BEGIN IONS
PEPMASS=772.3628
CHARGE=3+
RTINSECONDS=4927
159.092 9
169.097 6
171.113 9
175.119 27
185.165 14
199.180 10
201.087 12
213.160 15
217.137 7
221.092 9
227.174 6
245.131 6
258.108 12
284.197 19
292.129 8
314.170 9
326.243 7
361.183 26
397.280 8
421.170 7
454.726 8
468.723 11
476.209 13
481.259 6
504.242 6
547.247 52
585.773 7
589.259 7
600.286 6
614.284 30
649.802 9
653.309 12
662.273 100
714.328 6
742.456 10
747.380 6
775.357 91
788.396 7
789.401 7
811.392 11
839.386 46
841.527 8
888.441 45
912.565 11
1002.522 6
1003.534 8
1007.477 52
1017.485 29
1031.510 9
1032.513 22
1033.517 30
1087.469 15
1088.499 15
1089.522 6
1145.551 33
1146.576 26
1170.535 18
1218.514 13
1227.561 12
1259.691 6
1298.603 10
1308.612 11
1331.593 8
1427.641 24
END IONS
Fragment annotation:
175.12,y1 +R
361.18,y3 +AD
476.21,y4 +D
547.25,y5 +A
662.27,y6 +D
775.36,y7 +I
888.44,y8 +L
1017.49,y9 +E
1145.55,y11 +GA
1308.61,y12 +Y
245.13,b2 +ML
481.26,b4 +VH
653.31,b6 +GD
839.39,b7 +W
468.72,b8²⁺ +P
1007.48,b9 +A
504.24,b9²⁺
1170.54,b10 +Y
585.77,b10²⁺
1227.56,b11 +G
614.28,b11²⁺
1298.60,b12 +A
649.80,b12²⁺
1427.64,b13 +E
714.33,b13²⁺
217.14,a2
811.39,a7
169.10,internal PA
185.17,internal LV-CO
199.18,internal LI-CO
201.09,internal AE
213.16,internal LV
221.09,internal YG
227.17,internal LI
258.11,internal GAE
292.13,internal AYG
314.17,internal AEL
421.17,internal YGAE
589.26,internal PAYGAE
159.09,imm(W)
Interpretation: MLVHGDWPAYGAELIDADADR
Confidence: confident, 99%
Competing matches: none
PTMs: none; Monoisotopic mass: 2314.0688 Da; Mass error: -1.0 ppm; Intensity explained: 75%; Backbone bonds with an ion: 16 of 20; Protein: Valine--tRNA ligase (valS, A1B4H8); Position in protein: 857-877; Residues whose order the peaks leave open: M1-L2, V3-H4, G5-D6, A19-D20

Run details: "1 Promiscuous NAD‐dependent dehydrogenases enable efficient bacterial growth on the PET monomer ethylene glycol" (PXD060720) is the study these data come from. The biological material was derived from Paracoccus denitrificans SD1. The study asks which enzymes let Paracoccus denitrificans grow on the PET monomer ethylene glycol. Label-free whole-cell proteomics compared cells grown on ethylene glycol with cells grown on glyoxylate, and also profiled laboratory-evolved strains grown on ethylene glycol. Sample details: material: cells. Protease used: trypsin. Which instrument and fragmentation? Orbitrap Exploris 480 and HCD.